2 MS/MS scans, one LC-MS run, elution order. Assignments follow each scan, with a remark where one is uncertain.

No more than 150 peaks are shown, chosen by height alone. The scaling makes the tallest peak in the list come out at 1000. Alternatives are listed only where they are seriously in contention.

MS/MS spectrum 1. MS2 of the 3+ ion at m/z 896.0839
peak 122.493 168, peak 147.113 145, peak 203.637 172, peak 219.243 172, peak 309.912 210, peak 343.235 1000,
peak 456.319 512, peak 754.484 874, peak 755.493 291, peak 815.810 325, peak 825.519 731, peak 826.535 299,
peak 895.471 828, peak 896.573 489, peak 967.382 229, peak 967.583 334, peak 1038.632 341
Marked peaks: y1 +K (147.113) | y3 +PV (343.235) | y4 +L (456.319) | y8 (754.484) | y9 +A (825.519) | y12 +AAA (1038.632) | y8 isotope (755.493)
Best candidate: SGGGSC[Carbamidomethyl]GGGGSYSASSSSSAAAAAGAAVLPVK, probability 60%
Precursor neutral mass: 2685.230 Da

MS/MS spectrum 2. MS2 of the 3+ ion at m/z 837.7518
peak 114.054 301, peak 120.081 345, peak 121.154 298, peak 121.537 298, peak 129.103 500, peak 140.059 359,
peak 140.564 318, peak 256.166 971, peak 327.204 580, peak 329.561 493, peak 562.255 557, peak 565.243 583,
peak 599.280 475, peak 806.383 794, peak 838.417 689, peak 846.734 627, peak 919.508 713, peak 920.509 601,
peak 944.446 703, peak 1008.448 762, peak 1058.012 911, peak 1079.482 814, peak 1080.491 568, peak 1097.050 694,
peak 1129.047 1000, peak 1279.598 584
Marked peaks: y4 (565.243) | y6 +QI (806.383) | y8 +SD (1008.448) | y9 +A (1079.482) | y11 +TV (1279.598) | b3 +AAL (256.166) | b4 +A (327.204) | y8-CH4SO (944.446) | y9 isotope (1080.491)
Best candidate: AALAATLEEYKATVASDQIEM[Oxidation]NR, probability 90%
Explained intensity: 41%
Backbone bonds with an ion: 7 of 22
Protein match: Cytospin-A (SPECC1L, Q69YQ0)
Precursor neutral mass: 2510.234 Da

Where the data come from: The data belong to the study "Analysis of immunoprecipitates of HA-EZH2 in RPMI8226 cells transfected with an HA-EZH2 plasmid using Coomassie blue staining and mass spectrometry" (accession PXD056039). Organism of origin: Homo sapiens. Conditions of this sample: strain: RPMI8226; material: myeloma cell line immunoprecipitate; genotype: transfected with HA-EZH2 plasmid; treatment: anti-HA immunoprecipitation (bait HA-EZH2); extract: anti-HA immunoprecipitate, SDS-PAGE gel band, trypsin digest. Proteins were subjected to digestion with trypsin. Peptides were fragmented with HCD and the spectra were recorded on LTQ Orbitrap.